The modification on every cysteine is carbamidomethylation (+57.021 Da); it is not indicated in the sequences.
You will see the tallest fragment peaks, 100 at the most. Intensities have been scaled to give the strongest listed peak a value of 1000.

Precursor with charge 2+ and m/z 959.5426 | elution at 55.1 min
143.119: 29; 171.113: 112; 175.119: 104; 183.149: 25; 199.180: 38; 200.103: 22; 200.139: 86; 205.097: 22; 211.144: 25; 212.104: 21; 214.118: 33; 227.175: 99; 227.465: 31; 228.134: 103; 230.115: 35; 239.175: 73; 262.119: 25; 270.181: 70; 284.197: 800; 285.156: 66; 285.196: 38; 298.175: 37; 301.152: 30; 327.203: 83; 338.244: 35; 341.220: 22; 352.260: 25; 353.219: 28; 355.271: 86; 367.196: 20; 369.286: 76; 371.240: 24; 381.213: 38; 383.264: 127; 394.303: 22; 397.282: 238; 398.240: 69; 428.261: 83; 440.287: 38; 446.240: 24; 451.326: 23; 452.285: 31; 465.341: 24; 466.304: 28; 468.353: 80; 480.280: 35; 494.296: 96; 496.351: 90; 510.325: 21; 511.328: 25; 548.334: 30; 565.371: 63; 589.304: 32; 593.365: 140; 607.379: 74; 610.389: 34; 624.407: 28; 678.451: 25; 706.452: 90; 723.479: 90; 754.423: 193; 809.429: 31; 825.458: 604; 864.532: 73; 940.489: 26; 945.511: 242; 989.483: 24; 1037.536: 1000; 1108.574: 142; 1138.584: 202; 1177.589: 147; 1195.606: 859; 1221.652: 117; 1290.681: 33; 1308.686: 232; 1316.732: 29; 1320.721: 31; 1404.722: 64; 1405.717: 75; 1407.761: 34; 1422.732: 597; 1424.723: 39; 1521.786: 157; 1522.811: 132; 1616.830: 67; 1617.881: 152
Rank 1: GLLLVNLGTPDAPQTGPVR - 99%
Chemical formula: C85H144N24O26
Precursor mass error: +1.2 ppm
Intensity explained: 73%
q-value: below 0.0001
Protein match: Ferrochelatase (hemH, Q1DC34)
Protein positions: 9-27
Residues the ladder does not order: G1-L2, P13-T15, P17-V18
Assignments: 143.119 -> a2, 171.113 -> b2, 175.119 -> y1, 199.180 -> internal LL-28, 200.139 -> internal NL-28, 212.104 -> internal QT-18, 214.118 -> internal VN, 227.175 -> internal LL, 228.134 -> internal NL, 230.115 -> internal QT, 284.197 -> b3, 285.156 -> internal NLG, 327.203 -> internal LVN, 369.286 -> a4, 371.240 -> y3, 397.282 -> b4, 428.261 -> y4, 440.287 -> internal LLVN, 468.353 -> a5, 496.351 -> b5, 589.304 -> y12-18^2+, 593.365 -> b6-17, 610.389 -> b6, 706.452 -> b7-17, 723.479 -> b7, 754.423 -> y7, 809.429 -> y16-17^2+, 825.458 -> y8, 940.489 -> y9, 1037.536 -> y10, 1138.584 -> y11, 1177.589 -> y12-18, 1195.606 -> y12, 1290.681 -> y13-18, 1308.686 -> y13, 1404.722 -> y14-18, 1405.717 -> y14-17, 1422.732 -> y14, 1521.786 -> y15

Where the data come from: The sample material stems from Myxococcus xanthus DK 1622. Conditions of this sample: strain: DK1622 derivative. The enzyme used for digestion was trypsin. The measurements were made on Q Exactive.